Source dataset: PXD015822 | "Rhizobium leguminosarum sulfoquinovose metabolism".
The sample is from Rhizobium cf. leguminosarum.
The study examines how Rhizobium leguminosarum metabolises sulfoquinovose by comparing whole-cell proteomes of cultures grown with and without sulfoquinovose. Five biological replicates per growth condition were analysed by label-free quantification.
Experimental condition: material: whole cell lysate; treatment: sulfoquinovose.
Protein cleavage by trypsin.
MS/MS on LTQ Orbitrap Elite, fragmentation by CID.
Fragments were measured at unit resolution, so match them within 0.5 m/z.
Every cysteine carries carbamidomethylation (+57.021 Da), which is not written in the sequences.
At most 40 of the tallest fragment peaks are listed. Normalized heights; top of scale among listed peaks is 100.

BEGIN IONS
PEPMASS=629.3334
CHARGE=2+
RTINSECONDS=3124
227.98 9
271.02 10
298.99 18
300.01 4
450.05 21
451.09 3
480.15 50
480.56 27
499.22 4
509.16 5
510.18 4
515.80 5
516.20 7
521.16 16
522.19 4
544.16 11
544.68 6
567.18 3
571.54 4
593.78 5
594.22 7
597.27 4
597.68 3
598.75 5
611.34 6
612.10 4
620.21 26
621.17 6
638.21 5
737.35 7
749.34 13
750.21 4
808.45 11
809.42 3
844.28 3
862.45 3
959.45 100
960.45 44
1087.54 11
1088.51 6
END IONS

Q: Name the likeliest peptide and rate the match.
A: AVGAPIEVAGM[Oxidation]AR [almost certain, 99%]

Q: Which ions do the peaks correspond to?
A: [(227.98, "b3"), (271.02, "a4"), (298.99, "b4"), (450.05, "y4"), (451.09, "y4 iso1"), (480.15, "y9^2"), (509.16, "b6"), (515.80, "y10^2"), (521.16, "y5"), (522.19, "y5 iso1"), (544.16, "y11^2"), (593.78, "y12^2"), (638.21, "b7"), (737.35, "b8"), (749.34, "y7"), (750.21, "y7 iso1"), (808.45, "b9"), (809.42, "b9 iso1"), (844.28, "y8-H2O"), (862.45, "y8"), (959.45, "y9"), (960.45, "y9 iso1"), (1087.54, "y11"), (1088.51, "y11 iso1")]

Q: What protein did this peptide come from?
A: Elongation factor Ts (tsf, B5ZN84, Rhizobium leguminosarum), residues 272 to 284; number of other genes with the same peptide: 1.

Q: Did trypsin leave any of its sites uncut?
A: Count: 0.

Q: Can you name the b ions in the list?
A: b3, b4, b6, b7, b8 and b9.